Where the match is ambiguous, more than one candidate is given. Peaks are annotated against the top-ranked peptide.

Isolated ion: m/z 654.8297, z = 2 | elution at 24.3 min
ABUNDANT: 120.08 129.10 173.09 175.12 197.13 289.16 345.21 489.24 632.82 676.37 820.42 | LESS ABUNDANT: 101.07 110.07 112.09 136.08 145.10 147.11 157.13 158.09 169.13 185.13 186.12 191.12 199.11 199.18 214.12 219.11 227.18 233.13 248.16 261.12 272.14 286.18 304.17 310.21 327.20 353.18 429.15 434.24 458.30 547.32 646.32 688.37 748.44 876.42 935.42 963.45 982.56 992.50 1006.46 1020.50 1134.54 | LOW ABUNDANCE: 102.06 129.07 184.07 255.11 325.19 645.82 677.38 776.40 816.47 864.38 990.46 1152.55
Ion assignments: none made
Ranking: unidentified
Neutral mass: 1307.645 Da

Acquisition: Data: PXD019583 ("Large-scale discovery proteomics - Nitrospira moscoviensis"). Sample: Nitrospira moscoviensis. Recorded for this sample: strain: M-1; genome: NZ_CP011801.1; material: cells; medium: NOB mineral salts medium with nitrite; setting: membrane bioreactor, steady state; extract: membrane protein fraction (DDM solubilised). The enzyme used for digestion was trypsin. The mass spectrometer was Q Exactive.